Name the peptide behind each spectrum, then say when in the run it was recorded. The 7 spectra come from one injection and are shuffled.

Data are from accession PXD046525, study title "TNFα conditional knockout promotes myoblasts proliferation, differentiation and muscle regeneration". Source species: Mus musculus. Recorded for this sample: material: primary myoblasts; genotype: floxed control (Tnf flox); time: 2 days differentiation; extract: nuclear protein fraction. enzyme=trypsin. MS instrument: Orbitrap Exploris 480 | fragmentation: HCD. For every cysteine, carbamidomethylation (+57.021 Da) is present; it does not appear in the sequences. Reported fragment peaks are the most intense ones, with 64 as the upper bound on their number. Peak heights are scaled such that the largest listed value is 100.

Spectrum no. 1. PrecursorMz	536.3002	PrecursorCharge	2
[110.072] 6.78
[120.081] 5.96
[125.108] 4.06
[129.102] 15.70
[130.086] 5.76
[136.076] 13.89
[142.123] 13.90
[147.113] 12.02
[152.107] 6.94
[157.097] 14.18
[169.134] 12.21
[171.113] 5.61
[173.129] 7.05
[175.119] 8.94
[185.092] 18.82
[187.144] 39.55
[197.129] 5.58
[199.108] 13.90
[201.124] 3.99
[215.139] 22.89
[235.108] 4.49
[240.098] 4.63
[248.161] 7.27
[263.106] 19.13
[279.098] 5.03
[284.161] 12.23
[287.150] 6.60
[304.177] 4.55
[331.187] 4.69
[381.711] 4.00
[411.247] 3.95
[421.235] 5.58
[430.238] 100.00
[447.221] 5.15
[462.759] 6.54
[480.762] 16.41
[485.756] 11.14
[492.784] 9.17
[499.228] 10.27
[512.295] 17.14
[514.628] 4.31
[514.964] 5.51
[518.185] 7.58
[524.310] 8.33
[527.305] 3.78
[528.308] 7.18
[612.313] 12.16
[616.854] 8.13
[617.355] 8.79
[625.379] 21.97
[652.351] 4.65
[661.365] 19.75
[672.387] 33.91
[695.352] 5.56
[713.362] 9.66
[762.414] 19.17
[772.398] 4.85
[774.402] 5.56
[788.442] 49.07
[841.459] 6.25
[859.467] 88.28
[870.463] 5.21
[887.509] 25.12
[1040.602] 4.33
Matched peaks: 175.12 y1+ +R, 411.25 y3+ +HV, 512.30 y4+ +T, 625.38 y5+ +I, 788.44 y6+ +Y, 887.51 y7+ +V, 492.78 y8++ +P, 185.09 b2+ +SP, 284.16 b3+ +V, 447.22 b4+ +Y, 157.10 a2+, 110.07 imm H, 136.08 imm Y
Candidate peptides:
* SPVYITHVR (0.99)
Retention time: 19.2 min

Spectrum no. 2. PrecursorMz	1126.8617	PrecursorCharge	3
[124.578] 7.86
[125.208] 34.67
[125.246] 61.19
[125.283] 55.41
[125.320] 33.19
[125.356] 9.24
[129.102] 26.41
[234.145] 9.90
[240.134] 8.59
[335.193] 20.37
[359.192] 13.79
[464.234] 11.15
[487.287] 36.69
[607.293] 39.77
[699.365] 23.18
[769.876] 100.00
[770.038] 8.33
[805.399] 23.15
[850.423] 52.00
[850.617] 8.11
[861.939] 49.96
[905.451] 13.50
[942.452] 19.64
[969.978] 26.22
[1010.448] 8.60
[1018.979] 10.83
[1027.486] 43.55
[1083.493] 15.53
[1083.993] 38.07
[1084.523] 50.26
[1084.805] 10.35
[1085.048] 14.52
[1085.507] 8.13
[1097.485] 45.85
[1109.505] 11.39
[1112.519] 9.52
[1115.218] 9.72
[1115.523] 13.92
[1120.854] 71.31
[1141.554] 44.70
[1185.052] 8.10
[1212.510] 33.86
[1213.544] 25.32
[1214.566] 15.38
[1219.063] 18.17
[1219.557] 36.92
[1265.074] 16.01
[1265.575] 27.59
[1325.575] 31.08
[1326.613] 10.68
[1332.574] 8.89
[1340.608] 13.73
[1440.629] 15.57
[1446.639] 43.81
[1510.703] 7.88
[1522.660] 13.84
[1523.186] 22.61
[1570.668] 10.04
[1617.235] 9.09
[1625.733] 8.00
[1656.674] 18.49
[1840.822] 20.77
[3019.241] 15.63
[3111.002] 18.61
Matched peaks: 234.15 y2+ +SK, 335.19 y3+ +T, 464.23 y4+ +E, 850.42 y8+, 1010.45 y9+ +C, 1097.49 y10+ +S, 1212.51 y11+ +D, 1325.58 y12+ +L, 1440.63 y13+ +D, 1656.67 y15+ +SE, 1840.82 y17+ +AL, 1083.49 y20++ +PID, 1219.06 y22++ +RD, 1340.61 y24++ +QD, 1446.64 y26++ +PD, 1510.70 y27++ +K, 1625.73 y29++ +TE, 359.19 b3+ +KTE, 487.29 b4+ +K, 699.37 b6+ +PD, 942.45 b8+ +QD, 607.29 b10++ +RD, 769.88 b13++ +PID, 805.40 b14++ +A, 861.94 b15++ +L, 905.45 b16++ +S, 969.98 b17++ +E, 1027.49 b18++ +D, 1141.55 b20++ +LD, 1185.05 b21++ +S, 1265.07 b22++ +C, 1522.66 b27++, 129.10 y1-H2O+, 1617.24 y29-NH3++, 1018.98 b18-NH3++, 1120.85 p-H2O+++, 1083.99 y20++ isotope, 1219.56 y22++ isotope, 1265.58 b22++ isotope
Candidate peptides:
* KTEKPDQDRDPIDALSEDLDSCPSTTETSK (0.99)
Retention time: 48.7 min

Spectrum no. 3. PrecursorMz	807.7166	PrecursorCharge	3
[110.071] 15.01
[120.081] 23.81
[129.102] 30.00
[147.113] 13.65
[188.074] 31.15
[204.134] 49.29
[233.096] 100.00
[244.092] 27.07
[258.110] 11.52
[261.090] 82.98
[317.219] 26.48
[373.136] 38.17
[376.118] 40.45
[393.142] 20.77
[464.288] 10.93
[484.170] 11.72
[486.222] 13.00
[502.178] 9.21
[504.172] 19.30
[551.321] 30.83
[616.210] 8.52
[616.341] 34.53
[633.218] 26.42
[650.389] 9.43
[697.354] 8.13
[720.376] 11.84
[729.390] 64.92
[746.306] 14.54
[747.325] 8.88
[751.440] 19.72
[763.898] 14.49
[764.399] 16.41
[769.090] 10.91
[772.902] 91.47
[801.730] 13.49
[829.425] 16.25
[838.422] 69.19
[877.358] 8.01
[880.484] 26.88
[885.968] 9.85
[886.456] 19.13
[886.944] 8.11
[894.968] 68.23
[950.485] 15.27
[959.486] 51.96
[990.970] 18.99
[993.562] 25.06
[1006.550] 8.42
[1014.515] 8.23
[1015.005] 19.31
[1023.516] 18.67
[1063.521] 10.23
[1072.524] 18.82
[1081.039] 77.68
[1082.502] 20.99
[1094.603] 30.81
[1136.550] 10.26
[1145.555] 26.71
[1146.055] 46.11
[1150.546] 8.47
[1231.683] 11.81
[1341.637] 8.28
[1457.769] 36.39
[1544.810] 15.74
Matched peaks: 147.11 y1+ +K, 204.13 y2+ +G, 317.22 y3+ +L, 464.29 y4+ +F, 551.32 y5+ +S, 650.39 y6+ +V, 751.44 y7+ +T, 880.48 y8+ +E, 993.56 y9+ +L, 1094.60 y10+ +T, 1231.68 y11+ +H, 616.34 y11++, 1457.77 y13+ +PE, 729.39 y13++, 1544.81 y14+ +S, 772.90 y14++, 838.42 y15++ +M, 894.97 y16++ +L, 959.49 y17++ +E, 1023.52 y18++ +Q, 1081.04 y19++ +D, 1145.56 y20++ +E, 261.09 b2+ +ME, 376.12 b3+ +D, 504.17 b4+ +Q, 633.22 b5+ +E, 746.31 b6+ +L, 877.36 b7+ +M, 129.10 y1-H2O+, 720.38 y13-H2O++, 763.90 y14-H2O++, 764.40 y14-NH3++, 829.43 y15-H2O++, 885.97 y16-H2O++, 886.46 y16-NH3++, 950.49 y17-H2O++, 1014.52 y18-H2O++, 1015.01 y18-NH3++, 1072.52 y19-NH3++, 1136.55 y20-H2O++, 233.10 a2+, 244.09 int DQ, 258.11 int QE, 373.14 int EDQ, 486.22 int DQEL, 502.18 int EDQE, 110.07 imm H, 120.08 imm F, 1146.06 y20++ isotope
Candidate peptides:
* MEDQELMSPEHTLETVSFLGK (0.99)
Retention time: 78.5 min

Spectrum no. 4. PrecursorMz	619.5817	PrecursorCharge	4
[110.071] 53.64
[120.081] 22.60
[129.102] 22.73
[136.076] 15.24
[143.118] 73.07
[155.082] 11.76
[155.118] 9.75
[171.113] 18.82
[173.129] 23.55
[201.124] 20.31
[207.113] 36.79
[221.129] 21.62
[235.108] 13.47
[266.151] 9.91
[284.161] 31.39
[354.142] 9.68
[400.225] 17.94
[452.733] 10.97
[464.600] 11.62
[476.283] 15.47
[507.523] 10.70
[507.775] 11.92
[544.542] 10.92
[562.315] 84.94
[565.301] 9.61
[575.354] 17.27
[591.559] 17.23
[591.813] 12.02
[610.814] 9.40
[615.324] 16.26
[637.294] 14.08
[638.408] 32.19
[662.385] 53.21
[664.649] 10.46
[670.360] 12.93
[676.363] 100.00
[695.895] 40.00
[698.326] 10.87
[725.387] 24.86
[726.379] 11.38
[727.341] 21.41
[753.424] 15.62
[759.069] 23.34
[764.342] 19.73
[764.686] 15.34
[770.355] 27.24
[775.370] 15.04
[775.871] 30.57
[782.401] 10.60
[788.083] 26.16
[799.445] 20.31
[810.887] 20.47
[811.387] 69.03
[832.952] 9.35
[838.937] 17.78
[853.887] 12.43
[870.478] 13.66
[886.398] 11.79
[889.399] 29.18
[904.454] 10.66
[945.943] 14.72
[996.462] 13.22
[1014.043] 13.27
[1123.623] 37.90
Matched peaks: 476.28 y4+, 575.35 y5+ +V, 662.39 y6+ +S, 799.45 y7+ +H, 400.23 y7++, 870.48 y8+ +A, 1123.62 y11+ +PGV, 562.32 y11++, 695.90 y14++ +PGI, 832.95 y16++ +HH, 1014.04 y19++ +PQH, 676.36 y19+++, 759.07 y21+++ +TF, 788.08 y22+++ +S, 201.12 b2+ +LS, 838.94 b16++, 284.16 b3-H2O+, 173.13 a2+, 615.32 p-NH3++++, 143.12 int GI-CO, 155.08 int PG, 171.11 int GI, 637.29 int PQHHH, 110.07 imm H, 120.08 imm F
Candidate peptides:
* LSTFPQHHHPGIPGVAHSVISTR (0.99)
Retention time: 32.4 min

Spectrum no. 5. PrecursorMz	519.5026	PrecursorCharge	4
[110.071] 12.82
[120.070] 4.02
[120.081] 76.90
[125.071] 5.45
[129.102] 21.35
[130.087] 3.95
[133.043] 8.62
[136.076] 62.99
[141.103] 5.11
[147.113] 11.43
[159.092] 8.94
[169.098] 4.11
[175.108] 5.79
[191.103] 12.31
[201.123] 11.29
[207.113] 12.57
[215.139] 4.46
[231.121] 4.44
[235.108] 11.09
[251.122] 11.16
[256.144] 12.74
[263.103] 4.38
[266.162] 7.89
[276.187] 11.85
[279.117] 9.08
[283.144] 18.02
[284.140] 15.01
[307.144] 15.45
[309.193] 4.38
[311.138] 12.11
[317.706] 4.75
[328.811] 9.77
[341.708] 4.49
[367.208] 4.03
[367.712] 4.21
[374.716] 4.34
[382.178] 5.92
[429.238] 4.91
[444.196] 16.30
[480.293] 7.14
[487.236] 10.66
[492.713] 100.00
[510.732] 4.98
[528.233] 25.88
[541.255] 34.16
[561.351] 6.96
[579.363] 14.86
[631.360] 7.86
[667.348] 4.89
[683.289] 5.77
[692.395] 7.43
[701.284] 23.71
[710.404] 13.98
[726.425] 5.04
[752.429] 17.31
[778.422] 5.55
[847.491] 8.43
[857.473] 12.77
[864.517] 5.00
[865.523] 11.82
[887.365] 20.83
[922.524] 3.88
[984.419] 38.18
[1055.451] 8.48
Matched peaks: 147.11 y1+ +K, 307.14 y2+ +C, 444.20 y3+ +H, 541.26 y4+ +P, 701.28 y5+ +C, 887.37 y6+ +W, 984.42 y7+ +P, 492.71 y7++, 328.81 y7+++, 1055.45 y8+ +A, 528.23 y8++, 683.29 y10++ +FY, 266.16 b2+ +KH, 367.21 b3+ +T, 480.29 b4+ +L, 579.36 b5+ +V, 710.40 b6+ +M, 857.47 b7+ +F, 429.24 b7++, 129.10 y1-H2O+, 130.09 y1-NH3+, 125.07 b2-NH3++, 561.35 b5-H2O+, 692.40 b6-H2O+, 141.10 int AP-CO, 169.10 int AP, 207.11 int YA-CO, 215.14 int TL, 235.11 int YA, 251.12 int MF-CO, 256.14 int PW-CO, 279.12 int MF, 283.14 int FY-CO, 284.14 int PW, 311.14 int FY, 382.18 int FYA, 110.07 imm H, 120.08 imm F, 133.04 imm C(cam), 136.08 imm Y, 159.09 imm W
Candidate peptides:
* KHTLVMFYAPWCPHCK (0.99)
Retention time: 52.0 min

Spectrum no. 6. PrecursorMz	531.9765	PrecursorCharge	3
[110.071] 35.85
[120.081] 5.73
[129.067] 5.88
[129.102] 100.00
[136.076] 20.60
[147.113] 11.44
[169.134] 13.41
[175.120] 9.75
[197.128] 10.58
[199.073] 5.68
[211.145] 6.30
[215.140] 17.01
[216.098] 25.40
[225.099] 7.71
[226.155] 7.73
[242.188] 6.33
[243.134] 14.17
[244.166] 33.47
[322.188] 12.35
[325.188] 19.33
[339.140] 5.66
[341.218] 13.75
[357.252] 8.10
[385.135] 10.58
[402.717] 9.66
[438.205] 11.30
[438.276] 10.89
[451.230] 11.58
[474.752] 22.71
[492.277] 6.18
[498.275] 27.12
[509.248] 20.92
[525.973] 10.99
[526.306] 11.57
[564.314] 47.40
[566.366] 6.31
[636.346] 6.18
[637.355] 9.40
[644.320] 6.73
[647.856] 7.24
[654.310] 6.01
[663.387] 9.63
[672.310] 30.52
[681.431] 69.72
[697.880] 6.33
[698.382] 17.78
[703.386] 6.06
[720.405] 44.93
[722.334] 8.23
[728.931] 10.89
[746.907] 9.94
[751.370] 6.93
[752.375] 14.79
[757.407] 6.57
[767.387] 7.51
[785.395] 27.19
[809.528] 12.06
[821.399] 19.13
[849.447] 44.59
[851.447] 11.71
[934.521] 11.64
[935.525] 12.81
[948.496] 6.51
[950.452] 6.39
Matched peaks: 147.11 y1+ +K, 244.17 y2+ +P, 357.25 y3+ +L, 681.43 y6+ +PVQ, 341.22 y6++, 809.53 y7+ +K, 728.93 y13++, 225.10 b2+ +HS, 339.14 b3+ +N, 438.21 b4+ +V, 509.25 b5+ +A, 672.31 b6+ +Y, 785.40 b7+ +L, 129.10 y1-H2O+, 226.16 y2-H2O+, 654.31 b6-H2O+, 767.39 b7-H2O+, 644.32 a6+, 525.97 p-H2O+++, 526.31 p-NH3+++, 325.19 int PVQ, 110.07 imm H, 136.08 imm Y
Candidate peptides:
* HSNVAYLKPVQLPK (0.99)
Likely also present: TNEGVIEFR [z=2] - 175.12 y1+, 216.10 b2+, 322.19 y2+, 451.23 y3+, 564.31 y4+, 663.39 y5+, 720.41 y6+, 849.45 y7+
Retention time: 35.2 min

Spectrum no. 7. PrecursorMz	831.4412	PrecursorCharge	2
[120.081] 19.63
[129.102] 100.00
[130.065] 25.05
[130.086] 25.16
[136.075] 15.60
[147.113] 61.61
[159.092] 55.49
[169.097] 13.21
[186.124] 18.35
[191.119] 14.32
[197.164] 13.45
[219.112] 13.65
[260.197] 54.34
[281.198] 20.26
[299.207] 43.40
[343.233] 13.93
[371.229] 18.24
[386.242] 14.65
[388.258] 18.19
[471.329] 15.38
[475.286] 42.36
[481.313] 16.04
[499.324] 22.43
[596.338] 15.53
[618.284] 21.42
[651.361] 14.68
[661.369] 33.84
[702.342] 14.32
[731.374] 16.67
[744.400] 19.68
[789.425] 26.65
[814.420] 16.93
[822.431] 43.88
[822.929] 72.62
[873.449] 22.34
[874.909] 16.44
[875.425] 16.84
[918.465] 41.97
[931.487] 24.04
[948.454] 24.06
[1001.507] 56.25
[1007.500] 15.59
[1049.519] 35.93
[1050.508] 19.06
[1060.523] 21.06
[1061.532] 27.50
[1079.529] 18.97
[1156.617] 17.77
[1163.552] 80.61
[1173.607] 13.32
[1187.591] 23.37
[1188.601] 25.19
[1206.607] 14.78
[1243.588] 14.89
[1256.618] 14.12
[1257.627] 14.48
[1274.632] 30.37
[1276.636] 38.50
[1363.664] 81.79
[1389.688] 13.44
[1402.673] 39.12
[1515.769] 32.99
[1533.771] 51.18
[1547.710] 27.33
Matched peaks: 147.11 y1+ +K, 260.20 y2+ +L, 388.26 y3+ +Q, 475.29 y4+ +S, 661.37 y5+ +W, 789.43 y6+ +Q, 918.47 y7+ +E, 1049.52 y8+ +M, 1163.55 y9+ +N, 1276.64 y10+ +L, 1363.66 y11+ +S, 1533.77 y13+ +GI, 186.12 b2+ +KG, 299.21 b3+ +I, 386.24 b4+ +S, 499.32 b5+ +L, 744.40 b7+ +NM, 873.45 b8+ +E, 1001.51 b9+ +Q, 1187.59 b10+ +W, 1274.63 b11+ +S, 1402.67 b12+ +Q, 1515.77 b13+ +L, 129.10 y1-H2O+, 130.09 y1-NH3+, 371.23 y3-NH3+, 169.10 b2-NH3+, 281.20 b3-H2O+, 481.31 b5-H2O+, 596.34 b6-NH3+, 1256.62 b11-H2O+, 471.33 a5+, 822.43 p-H2O++, 822.93 p-NH3++, 159.09 imm W, 1188.60 b10+ isotope, 1257.63 b11-H2O+ isotope
Candidate peptides:
* KGISLNMEQWSQLK (0.99)
Retention time: 60.4 min